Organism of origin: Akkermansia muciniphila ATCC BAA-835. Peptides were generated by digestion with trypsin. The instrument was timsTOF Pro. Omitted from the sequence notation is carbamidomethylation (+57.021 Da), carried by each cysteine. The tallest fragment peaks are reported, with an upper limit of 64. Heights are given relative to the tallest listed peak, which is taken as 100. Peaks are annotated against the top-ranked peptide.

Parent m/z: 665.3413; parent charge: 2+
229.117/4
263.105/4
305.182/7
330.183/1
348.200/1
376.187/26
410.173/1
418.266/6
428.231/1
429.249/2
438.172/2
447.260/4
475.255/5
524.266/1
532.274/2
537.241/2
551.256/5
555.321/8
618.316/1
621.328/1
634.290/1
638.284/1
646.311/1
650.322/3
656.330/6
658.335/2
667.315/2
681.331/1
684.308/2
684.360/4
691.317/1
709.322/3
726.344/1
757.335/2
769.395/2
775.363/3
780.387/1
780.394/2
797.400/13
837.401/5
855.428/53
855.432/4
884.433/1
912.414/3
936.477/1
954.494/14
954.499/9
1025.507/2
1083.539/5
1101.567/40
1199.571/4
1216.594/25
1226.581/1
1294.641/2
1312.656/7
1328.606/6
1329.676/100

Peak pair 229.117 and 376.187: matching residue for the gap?
Between the peaks lies a gap of 147.070, matching phenylalanine (F), for which the residue mass is 147.068.

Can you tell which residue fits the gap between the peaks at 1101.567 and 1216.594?
Gap of 115.027 observed, consistent with residue mass 115.027 for aspartate (D).

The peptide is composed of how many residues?
Residues: 12.

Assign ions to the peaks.
229.117 b2, 305.182 y3, 376.187 b3, 418.266 y4, 438.172 internal GNEH, 447.260 a4, 475.255 b4, 532.274 b5, 555.321 y5, 646.311 b6, 656.330 precursor-H2O^2, 684.360 y6, 775.363 b7, 780.394 y7-H2O, 855.432 y8, 912.414 b8, 936.477 y9-H2O, 954.499 y9, 1025.507 b9, 1083.539 y10-H2O, 1101.567 y10, 1199.571 y11-NH3, 1216.594 y11, 1329.676 precursor

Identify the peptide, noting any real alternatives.
IDFVGNEHISAK
Est. probability: 0.99

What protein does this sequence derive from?
Outer membrane protein assembly factor BamA (Amuc_1053, B2UQZ4), residues 223 to 234.

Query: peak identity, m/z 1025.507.
The m/z 1025.507 peak is b9, meaning the first 9 residues (IDFVGNEHI), charge 1+.

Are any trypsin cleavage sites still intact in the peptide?
No site was missed.